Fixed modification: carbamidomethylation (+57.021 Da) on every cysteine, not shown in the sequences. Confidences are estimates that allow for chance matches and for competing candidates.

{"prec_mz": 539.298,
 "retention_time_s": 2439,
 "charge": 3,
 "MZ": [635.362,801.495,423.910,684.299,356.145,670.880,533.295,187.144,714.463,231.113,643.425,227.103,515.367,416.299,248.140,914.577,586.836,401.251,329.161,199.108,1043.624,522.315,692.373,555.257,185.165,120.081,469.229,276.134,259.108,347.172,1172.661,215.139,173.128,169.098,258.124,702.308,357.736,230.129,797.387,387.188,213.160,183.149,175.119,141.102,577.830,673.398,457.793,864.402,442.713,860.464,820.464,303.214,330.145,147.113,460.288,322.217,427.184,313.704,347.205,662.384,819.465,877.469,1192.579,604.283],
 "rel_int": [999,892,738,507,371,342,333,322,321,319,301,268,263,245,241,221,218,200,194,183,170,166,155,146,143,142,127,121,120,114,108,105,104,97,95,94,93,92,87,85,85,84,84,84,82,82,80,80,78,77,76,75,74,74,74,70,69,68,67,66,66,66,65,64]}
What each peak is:
y1: 147.113
y2: 303.214
y3: 416.299
y4: 515.367
y5: 643.425
y5++: 322.217
y6: 714.463
y6++: 357.736
y7: 801.495
y7++: 401.251
y8: 914.577
y8++: 457.793
y9: 1043.624
y9++: 522.315
y10: 1172.661
y10++: 586.836
y11++: 635.362
y11+++: 423.910
y12++: 670.880
b2: 276.134
b3: 347.172
b6: 702.308
y5-NH3++: 313.704
y10-H2O++: 577.830
b2-H2O: 258.124
b2-NH3: 259.108
b3-H2O: 329.161
b3-NH3: 330.145
b5-H2O: 555.257
b6-H2O: 684.299
b7-H2O: 797.387
a2: 248.140
precursor-H2O+++: 533.295
int. AP-CO: 141.102
int. AP: 169.098
int. VL-CO: 185.165
int. PE-CO: 199.108
int. VL: 213.160
int. PE: 227.103
int. PEE: 356.145
int. APEE: 427.184
int. PEEI: 469.229
F immonium: 120.081
Candidates:
  QFAPEEISAQVLRK | 99%
Theoretical neutral mass: 1614.8730 Da
Bonds covered: 12 of 13
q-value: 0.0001
Protein match: Chaperone protein DnaK2 (dnaK2, P22358)
Measured neutral mass: 1614.872 Da
Order taken from the database: Q1-F2
Further peaks fit a co-eluting peptide: TIPLDEAGGTTTLTAR/3 at m/z 539.62, with y1 175.119, b2 215.139, y3 347.205, y4 460.288, y6 662.384, y9 877.469, y12 1192.579

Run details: Taxon: Synechocystis sp. PCC 6803 substr. GT-I. Bead-beating lysis in 8 M urea/TEAB, DTT/CAA reduction-alkylation, Lys-C then trypsin digestion, C18 Sep-Pak cleanup; nanoLC on 50 cm C18 column, 90 min gradient, Q Exactive HF data-dependent Top 8 acquisition. Protease for the digest: trypsin. How were the spectra acquired? On Q Exactive HF, using HCD.